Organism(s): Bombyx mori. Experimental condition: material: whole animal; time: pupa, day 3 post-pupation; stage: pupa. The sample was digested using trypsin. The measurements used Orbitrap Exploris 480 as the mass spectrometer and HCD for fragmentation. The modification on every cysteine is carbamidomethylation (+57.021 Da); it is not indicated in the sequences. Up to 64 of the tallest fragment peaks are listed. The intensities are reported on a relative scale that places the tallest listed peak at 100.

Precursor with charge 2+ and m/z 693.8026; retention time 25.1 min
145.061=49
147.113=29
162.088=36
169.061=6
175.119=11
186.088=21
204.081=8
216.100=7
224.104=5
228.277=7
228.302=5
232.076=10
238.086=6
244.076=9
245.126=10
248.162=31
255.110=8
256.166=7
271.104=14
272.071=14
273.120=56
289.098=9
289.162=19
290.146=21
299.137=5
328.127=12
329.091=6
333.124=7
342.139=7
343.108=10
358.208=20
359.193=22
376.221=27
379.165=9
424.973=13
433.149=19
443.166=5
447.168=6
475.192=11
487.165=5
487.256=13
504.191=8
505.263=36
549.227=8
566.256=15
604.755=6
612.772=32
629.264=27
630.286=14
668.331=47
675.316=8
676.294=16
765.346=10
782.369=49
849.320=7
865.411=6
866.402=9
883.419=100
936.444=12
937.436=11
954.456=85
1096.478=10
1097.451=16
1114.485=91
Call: SGQCATNYEQTK (very high)
Chemical formula: C55H87N17O23S; Calculated monoisotopic mass: 1385.5881 Da; Mass error: +1.8 ppm; Intensity explained: 72%; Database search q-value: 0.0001; Species: Bombyx mori
Assigned peaks: y7 883.419, y9 1114.485, y8 954.456, b3 273.120, b2 145.061, y6 782.369, y5 668.331, y4 505.263, y10-H2O^2 612.772, y2 248.162, y1 147.113, y3 376.221, y3-NH3 359.193, int(GQ) 186.088, y3-H2O 358.208, b4 433.149, y9-NH3 1097.451, y4-H2O 487.256, y8-H2O 936.444, y8-NH3 937.436, int(CA) 232.076, y6-NH3 765.346, a3 245.126, y9-H2O 1096.478, int(QC) 289.098, int(TNY) 379.165, int(CA-CO) 204.081, b3-H2O 255.110, b5 504.191, int(TN) 216.100, int(CAT) 333.124, y7-H2O 865.411, int(CATN) 447.168, b5-NH3 487.165